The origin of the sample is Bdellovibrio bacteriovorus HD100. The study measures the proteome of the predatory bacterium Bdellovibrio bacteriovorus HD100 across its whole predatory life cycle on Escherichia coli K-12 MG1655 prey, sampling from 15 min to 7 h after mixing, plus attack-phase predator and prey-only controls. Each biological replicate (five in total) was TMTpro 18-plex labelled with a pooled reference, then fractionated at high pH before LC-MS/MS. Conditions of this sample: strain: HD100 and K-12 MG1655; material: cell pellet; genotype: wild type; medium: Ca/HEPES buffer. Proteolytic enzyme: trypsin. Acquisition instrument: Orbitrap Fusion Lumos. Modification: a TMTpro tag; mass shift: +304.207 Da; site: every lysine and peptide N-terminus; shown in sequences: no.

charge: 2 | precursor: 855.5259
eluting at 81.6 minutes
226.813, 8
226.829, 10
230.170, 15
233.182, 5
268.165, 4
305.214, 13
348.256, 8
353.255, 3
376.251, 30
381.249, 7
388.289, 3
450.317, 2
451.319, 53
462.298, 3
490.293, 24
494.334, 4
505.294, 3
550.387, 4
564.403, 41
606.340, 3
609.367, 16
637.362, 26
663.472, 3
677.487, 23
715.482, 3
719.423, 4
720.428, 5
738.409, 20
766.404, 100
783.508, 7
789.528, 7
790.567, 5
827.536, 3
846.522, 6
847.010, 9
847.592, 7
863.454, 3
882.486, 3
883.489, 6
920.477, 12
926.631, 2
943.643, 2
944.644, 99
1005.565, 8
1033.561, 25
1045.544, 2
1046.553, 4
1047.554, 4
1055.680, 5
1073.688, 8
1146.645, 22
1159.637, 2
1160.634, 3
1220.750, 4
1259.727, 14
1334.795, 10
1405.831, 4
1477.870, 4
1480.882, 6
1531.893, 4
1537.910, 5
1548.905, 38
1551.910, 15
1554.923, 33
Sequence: ANFEPGLILK
ID confidence: 99%
Modifications: only the fixed ones
Molecular formula: C68[13C]14H134N14[15N]4O20
Error: -0.0 ppm
Bond coverage: 9 of 9
Species: Bdellovibrio bacteriovorus
Matched peaks: y1 = 451.319 | y2 = 564.403 | y3 = 677.487 | y4 = 790.567 | y5 = 847.592 | y6 = 944.644 | y7 = 1073.688 | y8 = 1220.750 | y9 = 1334.795 | b1 = 376.251 | b2 = 490.293 | b3 = 637.362 | b4 = 766.404 | b5 = 863.454 | b6 = 920.477 | b7 = 1033.561 | b8 = 1146.645 | b9 = 1259.727 | y7-H2O = 1055.680 | a1 = 348.256 | a2 = 462.298 | a3 = 609.367 | a4 = 738.409 | a7 = 1005.565 | precursor-H2O^2+ = 846.522 | precursor-NH3^2+ = 847.010 | internal PGL = 268.165 | internal PGLI = 381.249 | internal PGLIL = 494.334 | intact tag = 305.214